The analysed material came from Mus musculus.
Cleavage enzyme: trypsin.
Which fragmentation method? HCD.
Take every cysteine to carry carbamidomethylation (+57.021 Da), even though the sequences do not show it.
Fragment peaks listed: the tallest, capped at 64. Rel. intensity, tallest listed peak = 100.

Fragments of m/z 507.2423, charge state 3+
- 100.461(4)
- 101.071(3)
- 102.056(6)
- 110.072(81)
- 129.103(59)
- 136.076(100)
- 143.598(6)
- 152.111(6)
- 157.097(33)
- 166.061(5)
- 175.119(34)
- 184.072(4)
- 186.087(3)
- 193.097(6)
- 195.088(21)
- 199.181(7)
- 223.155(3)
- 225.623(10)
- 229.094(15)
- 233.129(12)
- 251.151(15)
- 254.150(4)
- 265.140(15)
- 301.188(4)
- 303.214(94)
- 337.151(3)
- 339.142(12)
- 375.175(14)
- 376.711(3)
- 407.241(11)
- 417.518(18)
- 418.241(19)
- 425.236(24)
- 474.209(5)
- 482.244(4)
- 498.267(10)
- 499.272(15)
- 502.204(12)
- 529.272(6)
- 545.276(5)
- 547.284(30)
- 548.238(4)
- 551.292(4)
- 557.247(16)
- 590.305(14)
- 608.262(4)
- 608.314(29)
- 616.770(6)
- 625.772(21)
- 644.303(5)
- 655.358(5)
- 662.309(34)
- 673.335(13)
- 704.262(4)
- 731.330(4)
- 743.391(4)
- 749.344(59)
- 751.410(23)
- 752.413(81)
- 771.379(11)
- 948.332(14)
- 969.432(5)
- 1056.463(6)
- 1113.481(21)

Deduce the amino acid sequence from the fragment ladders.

The precursor's neutral mass is 1518.705 Da, given m/z 507.2423 and charge 3+.

y ladder, read from the C-terminal end, beginning with water plus a proton (19.018):
y1 175.119: +156.101 = R
y2 303.214: +128.095 = K
y3 418.241: +115.027 = D
y4 547.284: +129.043 = E
y5 662.309: +115.025 = D
y6 749.344: +87.035 = S
y8 969.432: +220.088 = possibly G + Y
y9 1056.463: +87.031 = S
y10 1113.481: +57.018 = G
From the last y ion to the intact peptide (MH+): 406.23 = an open gap

Series: b; read from: N-terminus; start: a proton (1.007):
b ion 157.097: +156.090 = possibly R, or G + V
b ion 407.241: +250.144 = possibly H + L/I
b ion 551.292: +144.051 = possibly G + S
b ion 608.314: +57.022 = G
b ion 771.379: +163.065 = Y

Together the steps give [gap 156.090][gap 250.144]GSGYSDEDKR, with each open stretch written as its mass.

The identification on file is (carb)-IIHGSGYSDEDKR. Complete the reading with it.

156.090 = (carb)-I (calculated 156.090)
250.144 = IH (calculated 250.143)
Total: 1518.706 Da calculated, 1518.705 Da from the precursor.

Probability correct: 0.90
What each peak is: 175.119 (y1); 303.214 (y2); 152.111 (y2^2); 418.241 (y3); 547.284 (y4); 662.309 (y5); 749.344 (y6); 375.175 (y6^2); 969.432 (y8); 1056.463 (y9); 1113.481 (y10); 557.247 (y10^2); 625.772 (y11^2); 417.518 (y11^3); 157.097 (b1); 407.241 (b3); 551.292 (b5); 608.314 (b6); 771.379 (b7); 143.598 (y2-NH3^2); 529.272 (y4-H2O); 265.140 (y4-H2O^2); 644.303 (y5-H2O); 731.330 (y6-H2O); 548.238 (y10-H2O^2); 616.770 (y11-H2O^2); 590.305 (b6-H2O); 129.103 (a1); 195.088 (int(HG)); 223.155 (int(IH-CO)); 251.151 (int(IH)); 339.142 (int(HGSG)); 102.056 (immonium E); 110.072 (immonium H); 136.076 (immonium Y)